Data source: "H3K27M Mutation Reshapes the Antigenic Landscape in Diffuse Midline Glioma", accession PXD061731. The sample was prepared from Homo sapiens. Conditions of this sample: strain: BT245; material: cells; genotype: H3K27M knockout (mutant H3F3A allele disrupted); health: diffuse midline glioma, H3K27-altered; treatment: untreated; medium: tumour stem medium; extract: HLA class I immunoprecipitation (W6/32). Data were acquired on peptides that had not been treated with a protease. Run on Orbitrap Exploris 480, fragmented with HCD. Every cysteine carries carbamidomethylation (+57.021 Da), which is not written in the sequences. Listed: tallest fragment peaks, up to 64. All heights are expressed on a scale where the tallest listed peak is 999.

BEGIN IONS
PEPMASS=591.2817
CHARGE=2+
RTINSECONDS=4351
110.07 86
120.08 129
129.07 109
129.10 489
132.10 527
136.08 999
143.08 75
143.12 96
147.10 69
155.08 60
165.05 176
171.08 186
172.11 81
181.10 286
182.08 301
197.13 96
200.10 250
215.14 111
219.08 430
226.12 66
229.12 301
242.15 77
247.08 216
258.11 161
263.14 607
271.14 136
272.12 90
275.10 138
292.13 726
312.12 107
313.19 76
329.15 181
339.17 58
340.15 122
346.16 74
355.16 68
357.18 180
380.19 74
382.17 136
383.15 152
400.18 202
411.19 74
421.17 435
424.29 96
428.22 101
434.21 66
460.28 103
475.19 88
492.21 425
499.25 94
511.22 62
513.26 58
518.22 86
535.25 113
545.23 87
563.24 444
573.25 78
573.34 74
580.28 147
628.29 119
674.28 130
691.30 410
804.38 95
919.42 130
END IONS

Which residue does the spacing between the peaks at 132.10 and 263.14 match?
The residue matching the gap of 131.04 is methionine (M), residue mass 131.04.

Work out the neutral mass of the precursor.
Multiplying (m/z − 1.00728) by 2 gives a neutral mass of 1180.549 Da.

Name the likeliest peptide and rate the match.
YQEAAQLDML
Chance of being right: 0.99

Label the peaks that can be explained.
132.10 y1 +L
263.14 y2 +M
292.13 b2 +YQ
421.17 b3 +E
492.21 b4 +A
563.24 b5 +A
691.30 b6 +Q
919.42 b8 +LD
275.10 b2-17
475.19 b4-17
545.23 b5-18
674.28 b6-17
535.25 a5
143.08 int(AA)
172.11 int(AQ-28)
200.10 int(AQ)
219.08 int(DM-28)
229.12 int(LD)
242.15 int(QL)
247.08 int(DM)
258.11 int(QE)
271.14 int(AAQ)
272.12 int(EAA)
313.19 int(AQL)
329.15 int(QEA)
357.18 int(QLD)
400.18 int(QEAA)
136.08 immonium Y

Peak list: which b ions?
b2, b3, b4, b5, b6 and b8.

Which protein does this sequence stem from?
Flotillin-1 (FLOT1, O75955), residues 348 to 357.

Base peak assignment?
The peak at m/z 136.08 belongs to immonium Y, i.e. the immonium ion of tyrosine.

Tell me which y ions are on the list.
y1 and y2.